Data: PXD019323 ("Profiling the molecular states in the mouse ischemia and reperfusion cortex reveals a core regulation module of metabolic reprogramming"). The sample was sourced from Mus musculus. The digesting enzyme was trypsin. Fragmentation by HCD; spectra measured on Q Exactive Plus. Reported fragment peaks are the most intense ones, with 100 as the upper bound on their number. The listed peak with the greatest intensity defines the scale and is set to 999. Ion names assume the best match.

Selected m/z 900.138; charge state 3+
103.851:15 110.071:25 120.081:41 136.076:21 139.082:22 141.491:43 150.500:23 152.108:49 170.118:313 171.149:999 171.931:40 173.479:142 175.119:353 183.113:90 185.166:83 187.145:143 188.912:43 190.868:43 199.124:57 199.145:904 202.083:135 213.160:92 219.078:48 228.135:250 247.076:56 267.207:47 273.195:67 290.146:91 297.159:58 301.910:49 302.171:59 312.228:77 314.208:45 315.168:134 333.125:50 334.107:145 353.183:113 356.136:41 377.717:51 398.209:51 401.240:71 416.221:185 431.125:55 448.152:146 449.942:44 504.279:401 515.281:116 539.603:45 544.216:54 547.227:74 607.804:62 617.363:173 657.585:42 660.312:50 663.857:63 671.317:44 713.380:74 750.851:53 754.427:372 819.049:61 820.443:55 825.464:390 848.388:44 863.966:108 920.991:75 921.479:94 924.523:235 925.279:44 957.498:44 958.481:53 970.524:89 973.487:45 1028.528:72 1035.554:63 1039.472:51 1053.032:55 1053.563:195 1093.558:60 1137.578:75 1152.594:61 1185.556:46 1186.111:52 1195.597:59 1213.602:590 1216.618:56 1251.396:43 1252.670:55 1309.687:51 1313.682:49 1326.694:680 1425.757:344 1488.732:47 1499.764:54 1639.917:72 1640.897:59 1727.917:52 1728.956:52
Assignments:
175.119: y1
290.146: y2
504.279: y4
617.363: y5
754.427: y6
377.717: y6++
825.464: y7
924.523: y8
1053.563: y9
1213.602: y10
1326.694: y11
663.857: y11++
1425.757: y12
713.380: y12++
820.443: y13++
863.966: y14++
920.991: y15++
970.524: y16++
1093.558: y18++
199.145: b2
312.228: b3
1035.554: y9-H2O
1195.597: y10-H2O
1185.556: y20-NH3++
171.149: a2
185.166: int(VL-CO)
202.083: int(NS)
213.160: int(VL)
219.078: int(SM)
228.135: int(LN)
247.076: int(MD)
297.159: int(LNS-H2O)
302.171: int(SK(+86.04))
314.208: int(K(+86.04)V)
315.168: int(LNS)
333.125: int(NSM)
334.107: int(SMD)
401.240: int(SK(+86.04)V)
448.152: int(NSMD)
515.281: int(VNSK(+86.04))
110.071: immonium H
Match: VVLNSMDVNSK(+86.04)VIC(+57.02)EVAHITLDR - 90%
PTMs: hydroxyisobutyrylation on K11 and carbamidomethylation on C14
Elemental formula: C115H196N32O38S2
Backbone bonds with an ion: 18 of 22
From protein: Tyrosine-protein phosphatase non-receptor type substrate 1 (Sirpa, P97797)
Location: 216-238
Precursor neutral mass: 2697.392 Da
Order not shown by the fragments: N4-S5, M6-D7, T20-L21